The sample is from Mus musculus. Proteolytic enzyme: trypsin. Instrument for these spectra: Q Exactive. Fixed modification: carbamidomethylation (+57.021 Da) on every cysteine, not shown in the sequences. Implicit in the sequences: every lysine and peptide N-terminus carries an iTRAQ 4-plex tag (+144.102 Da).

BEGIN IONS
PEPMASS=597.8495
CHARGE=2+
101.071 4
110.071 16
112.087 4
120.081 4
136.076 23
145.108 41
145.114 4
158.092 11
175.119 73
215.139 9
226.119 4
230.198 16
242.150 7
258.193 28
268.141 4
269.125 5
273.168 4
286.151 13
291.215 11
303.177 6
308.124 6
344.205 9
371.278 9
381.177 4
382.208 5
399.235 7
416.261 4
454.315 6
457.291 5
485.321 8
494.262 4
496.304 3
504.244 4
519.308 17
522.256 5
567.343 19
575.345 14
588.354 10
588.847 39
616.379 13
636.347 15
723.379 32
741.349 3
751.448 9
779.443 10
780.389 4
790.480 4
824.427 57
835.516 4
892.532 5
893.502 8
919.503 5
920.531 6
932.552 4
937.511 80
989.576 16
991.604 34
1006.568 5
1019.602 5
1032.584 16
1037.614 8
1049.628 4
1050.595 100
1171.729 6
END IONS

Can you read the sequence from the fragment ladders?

The neutral mass calculated from the precursor m/z 597.8495 and charge 2+ is 1193.684 Da.

Stepping through the y ions from the C-terminus, beginning from water plus a proton (19.018):
y1 175.119: +156.101 = R
y2 303.177: +128.058 = Q
y3 416.261: +113.084 = L/I
y5 636.347: +220.086 = a gap that could be G + Y
y6 723.379: +87.032 = S
y7 824.427: +101.048 = T
y8 937.511: +113.084 = L/I
Whole peptide (MH+) minus the last y ion: 257.18 = L/I with the terminal +144.10

b ladder as read from the N-terminus, with a proton (1.007) as the base:
b1 258.193: +257.186 = L/I with the terminal +144.10
b2 371.278: +113.085 = L/I
b? 616.379: +245.101 = a gap that could be M + N
b? 779.443: +163.064 = Y
b? 892.532: +113.089 = L/I
Whole peptide (MH+, less water) minus the last b ion: 284.15 = a gap that could be Q + R

From b 616.379, y 636.347 and the neutral mass: 57.03 = G

This spectrum was matched to LLTSGYLQR, which has a computed mass of 1193.689 Da. These steps cannot tell L from I.

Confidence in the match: confident, 99%
Fragment ions: 937.511 (y8) | 175.119 (y1) | 824.427 (y7) | 145.108 (cleaved tag) | 588.847 (p-H2O²⁺) | 723.379 (y6) | 258.193 (b1) | 136.076 (immonium Y) | 230.198 (a1) | 636.347 (y5) | 286.151 (y2-NH3) | 616.379 (b5) | 158.092 (y1-NH3) | 779.443 (b6) | 371.278 (b2) | 751.448 (a6) | 215.139 (int(LT)) | 242.150 (int(LQ)) | 399.235 (y3-NH3) | 308.124 (int(SGY)) | 454.315 (b3-H2O) | 303.177 (y2) | 892.532 (b7) | 919.503 (y8-H2O) | 112.087 (immonium R-NH3) | 416.261 (y3) | 101.071 (immonium Q)